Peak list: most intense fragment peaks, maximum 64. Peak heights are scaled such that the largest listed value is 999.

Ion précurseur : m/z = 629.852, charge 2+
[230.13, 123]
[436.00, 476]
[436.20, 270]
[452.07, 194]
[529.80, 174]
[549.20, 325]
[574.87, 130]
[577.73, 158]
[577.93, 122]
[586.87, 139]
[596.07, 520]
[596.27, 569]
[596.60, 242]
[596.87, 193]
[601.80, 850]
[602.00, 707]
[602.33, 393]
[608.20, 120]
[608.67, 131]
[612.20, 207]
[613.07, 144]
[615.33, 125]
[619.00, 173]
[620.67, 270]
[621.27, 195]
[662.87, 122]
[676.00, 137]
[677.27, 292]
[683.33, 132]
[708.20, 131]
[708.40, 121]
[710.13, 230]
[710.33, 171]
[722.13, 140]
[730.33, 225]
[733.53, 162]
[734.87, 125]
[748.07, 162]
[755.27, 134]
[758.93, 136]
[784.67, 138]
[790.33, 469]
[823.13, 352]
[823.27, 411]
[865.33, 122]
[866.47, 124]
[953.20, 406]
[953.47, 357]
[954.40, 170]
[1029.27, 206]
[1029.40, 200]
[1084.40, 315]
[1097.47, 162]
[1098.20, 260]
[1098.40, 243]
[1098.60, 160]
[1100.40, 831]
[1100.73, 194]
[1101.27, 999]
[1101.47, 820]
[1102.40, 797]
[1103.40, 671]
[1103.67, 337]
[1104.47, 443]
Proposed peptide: [TMTpro]-MLGALYMR - 90%
Mods: a TMTpro tag on the N-terminus | Molecular formula: C50[13C]7H96N12[15N]2O13S2 | Calculated monoisotopic mass: 1257.6898 Da | Cleavages seen: 6 of 7 | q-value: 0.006 | Source protein: Pre-mRNA-splicing factor 38A (PRPF38A, Q8NAV1) | Protein's organism: Homo sapiens | Precursor neutral mass: 1257.689 Da | Stretches of unproven order: G3-A4
Fragment annotation:
436.00,b1
452.07,y3-17
549.20,b2
620.67,parent-18^2+
677.27,b4
710.13,y6
790.33,b5
823.27,y7
953.20,b6
1084.40,b7

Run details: This one is from Homo sapiens. Conditions of this sample: material: pluripotent stem cell chromatin; extract: anti-PCGF3+5 chromatin immunoprecipitation (RIME). Protease: trypsin. The mass spectrometer used was Orbitrap Fusion Lumos, with CID as the fragmentation method. Low-resolution MS/MS; allow 0.5 m/z on fragment masses.